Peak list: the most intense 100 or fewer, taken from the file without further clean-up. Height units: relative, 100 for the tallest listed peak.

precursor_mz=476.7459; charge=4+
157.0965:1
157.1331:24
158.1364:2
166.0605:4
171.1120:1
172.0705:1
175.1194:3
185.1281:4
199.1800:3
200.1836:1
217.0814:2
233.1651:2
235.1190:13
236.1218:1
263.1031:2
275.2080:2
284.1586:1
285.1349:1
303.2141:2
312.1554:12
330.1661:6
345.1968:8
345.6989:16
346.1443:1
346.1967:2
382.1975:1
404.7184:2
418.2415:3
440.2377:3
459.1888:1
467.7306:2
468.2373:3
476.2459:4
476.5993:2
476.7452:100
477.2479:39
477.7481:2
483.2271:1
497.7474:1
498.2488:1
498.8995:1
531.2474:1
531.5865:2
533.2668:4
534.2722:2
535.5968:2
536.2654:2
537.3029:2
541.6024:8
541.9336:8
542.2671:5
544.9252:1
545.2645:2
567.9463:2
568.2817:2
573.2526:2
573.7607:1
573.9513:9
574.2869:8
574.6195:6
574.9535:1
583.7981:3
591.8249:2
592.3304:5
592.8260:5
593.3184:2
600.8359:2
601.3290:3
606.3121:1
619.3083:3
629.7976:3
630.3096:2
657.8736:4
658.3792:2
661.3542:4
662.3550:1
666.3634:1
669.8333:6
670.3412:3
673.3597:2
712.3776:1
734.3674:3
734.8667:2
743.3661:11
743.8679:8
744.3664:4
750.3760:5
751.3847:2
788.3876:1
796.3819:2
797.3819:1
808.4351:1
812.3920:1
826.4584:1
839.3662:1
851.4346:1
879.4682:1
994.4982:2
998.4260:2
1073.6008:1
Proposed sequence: AIPHFTATADAFKDDRK
Confidence: 99%
Calculated mass: 1902.9588 Da; Precursor mass error: -2.3 ppm; Matched intensity: 53%; Cleavages seen: 13 of 16; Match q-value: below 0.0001; Precursor neutral mass: 1902.954 Da; Residues the ladder does not order: A1-I2, T8-A9, R16-K17
Peak identities: 476.7452 -> precursor^4+, 157.1331 -> a2, 743.3661 -> y13^2+, 573.9513 -> y15^3+, 541.9336 -> y14^3+ isotope, 743.8679 -> y13^2+ isotope, 541.6024 -> y14^3+, 574.2869 -> y15^3+ isotope, 669.8333 -> y12^2+, 574.6195 -> y15^3+ 2nd isotope, 542.2671 -> y14^3+ 2nd isotope, 533.2668 -> y4, 744.3664 -> y13^2+ 2nd isotope, 185.1281 -> b2, 661.3542 -> y5, 619.3083 -> y11^2+, 440.2377 -> y7^2+, 734.3674 -> y13-H2O^2+, 670.3412 -> y12^2+ isotope, 583.7981 -> y10^2+, 418.2415 -> y3, 303.2141 -> y2, 158.1364 -> a2 isotope, 994.4982 -> y8, 734.8667 -> y13-H2O^2+ isotope, 404.7184 -> y6^2+, 534.2722 -> y4 isotope, 808.4351 -> y6, 574.9535 -> y15^3+ 3rd isotope, 662.3550 -> y5 isotope, 498.2488 -> y8^2+ isotope, 879.4682 -> y7, 497.7474 -> y8^2+, 851.4346 -> y15-H2O^2+

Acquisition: The sample analysed here came from Cricetulus griseus. Sample details: strain: CHO-K1 (monoclonal antibody producing); material: cells; medium: SFM-II; treatment: 37 °C (no shift). Cleaved with trypsin. Mass spectrometer: Orbitrap Eclipse. Fragmentation method: HCD.